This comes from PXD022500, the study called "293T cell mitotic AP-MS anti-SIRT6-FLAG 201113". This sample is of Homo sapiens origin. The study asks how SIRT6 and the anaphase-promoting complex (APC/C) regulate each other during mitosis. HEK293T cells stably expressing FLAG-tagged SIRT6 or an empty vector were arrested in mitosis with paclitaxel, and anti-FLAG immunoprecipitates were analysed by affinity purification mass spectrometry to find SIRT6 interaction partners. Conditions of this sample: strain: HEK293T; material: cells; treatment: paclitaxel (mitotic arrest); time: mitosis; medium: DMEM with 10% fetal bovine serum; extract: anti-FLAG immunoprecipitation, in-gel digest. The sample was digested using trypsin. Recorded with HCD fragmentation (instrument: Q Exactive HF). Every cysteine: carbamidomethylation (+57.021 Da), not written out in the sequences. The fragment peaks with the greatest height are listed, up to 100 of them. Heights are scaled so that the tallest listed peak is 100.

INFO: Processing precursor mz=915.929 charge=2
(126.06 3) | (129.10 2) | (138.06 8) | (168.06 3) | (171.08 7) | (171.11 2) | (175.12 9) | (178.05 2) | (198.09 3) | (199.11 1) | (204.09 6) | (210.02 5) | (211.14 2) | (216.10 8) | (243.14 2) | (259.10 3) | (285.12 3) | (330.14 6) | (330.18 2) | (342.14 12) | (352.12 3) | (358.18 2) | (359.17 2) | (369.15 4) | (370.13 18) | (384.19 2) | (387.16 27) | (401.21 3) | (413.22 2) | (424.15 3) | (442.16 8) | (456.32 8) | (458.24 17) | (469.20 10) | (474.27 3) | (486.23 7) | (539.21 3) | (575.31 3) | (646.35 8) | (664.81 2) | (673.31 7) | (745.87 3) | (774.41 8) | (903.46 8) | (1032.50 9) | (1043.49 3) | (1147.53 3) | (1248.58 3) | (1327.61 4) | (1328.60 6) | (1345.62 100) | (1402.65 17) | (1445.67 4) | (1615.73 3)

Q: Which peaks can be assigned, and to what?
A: 175.12 (y1+) | 198.09 (b2-H2O+) | 216.10 (b2+) | 330.14 (b3+) | 458.24 (b4+) | 903.46 (y7+) | 1032.50 (y8+) | 1147.53 (y9+) | 1615.73 (y13+)

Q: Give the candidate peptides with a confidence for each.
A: {"SQNKPEDEADEWARR": "high, 90%"}

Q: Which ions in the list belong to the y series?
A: y1, y7, y8, y9 and y13.

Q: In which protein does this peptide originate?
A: LIM domain-binding protein 3 (LDB3, O75112), residues 252 to 266.